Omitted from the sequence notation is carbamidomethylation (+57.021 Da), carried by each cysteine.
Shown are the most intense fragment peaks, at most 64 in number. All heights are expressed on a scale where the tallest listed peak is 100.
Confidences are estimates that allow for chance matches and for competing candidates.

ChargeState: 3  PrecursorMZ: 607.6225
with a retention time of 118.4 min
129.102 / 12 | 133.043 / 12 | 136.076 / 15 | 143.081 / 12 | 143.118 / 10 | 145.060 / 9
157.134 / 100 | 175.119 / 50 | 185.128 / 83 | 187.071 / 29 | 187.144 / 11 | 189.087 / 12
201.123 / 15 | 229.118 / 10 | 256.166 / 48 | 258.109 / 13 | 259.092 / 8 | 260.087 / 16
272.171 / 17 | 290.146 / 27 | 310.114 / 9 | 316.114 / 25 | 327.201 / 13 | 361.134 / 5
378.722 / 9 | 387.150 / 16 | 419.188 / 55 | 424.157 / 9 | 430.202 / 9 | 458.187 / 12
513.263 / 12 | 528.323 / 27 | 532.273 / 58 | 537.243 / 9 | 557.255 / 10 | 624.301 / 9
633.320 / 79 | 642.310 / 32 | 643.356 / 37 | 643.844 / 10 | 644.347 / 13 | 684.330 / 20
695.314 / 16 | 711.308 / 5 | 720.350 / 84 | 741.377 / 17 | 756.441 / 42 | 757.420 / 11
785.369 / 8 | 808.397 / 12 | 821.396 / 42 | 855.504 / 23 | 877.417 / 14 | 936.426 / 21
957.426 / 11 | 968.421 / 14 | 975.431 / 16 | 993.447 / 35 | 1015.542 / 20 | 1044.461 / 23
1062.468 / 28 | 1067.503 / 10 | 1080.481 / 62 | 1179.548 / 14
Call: ALAAGQ(deam)EVSGDTSTLEDR (confidence 95%)
PTMs: deamidation on Q6 | Elemental formula: C73H121N21O33 | Theoretical neutral mass: 1819.8436 Da | Error: +1.2 ppm | Intensity explained: 70% | Bond coverage: 15 of 17 | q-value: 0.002 | Precursor neutral mass: 1819.846 Da
Peak labels: internal-AA = 143.08, internal-SG = 145.06, a2 = 157.13, y1 = 175.12, b2 = 185.13, internal-GQ(deam) = 187.07, internal-TS = 189.09, internal-EV-CO = 201.12, internal-EV = 229.12, b3 = 256.17, internal-AGQ(deam) = 258.11, internal-Q(deam)E = 259.09, internal-SGD = 260.09, y2 = 290.15, internal-GQ(deam)E = 316.11, b4 = 327.20, internal-SGDT = 361.13, internal-AGQ(deam)E = 387.15, y3 = 419.19, b6 = 513.26, y4 = 532.27, b7-H2O = 624.30, y5 = 633.32, b7 = 642.31, y6 = 720.35, b8 = 741.38, y7 = 821.40, y8 = 936.43, y9-H2O = 975.43, y9 = 993.45, y10-H2O = 1062.47, y10 = 1080.48, y11 = 1179.55

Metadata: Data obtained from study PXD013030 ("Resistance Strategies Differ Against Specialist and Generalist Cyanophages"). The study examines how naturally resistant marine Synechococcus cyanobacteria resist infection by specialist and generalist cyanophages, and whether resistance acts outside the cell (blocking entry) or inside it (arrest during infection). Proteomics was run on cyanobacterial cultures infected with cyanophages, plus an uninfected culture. Sample details: organism: Synechococcus; treatment: cyanophage infection. Digested with trypsin. The instrument was Q Exactive, and the fragmentation method was HCD.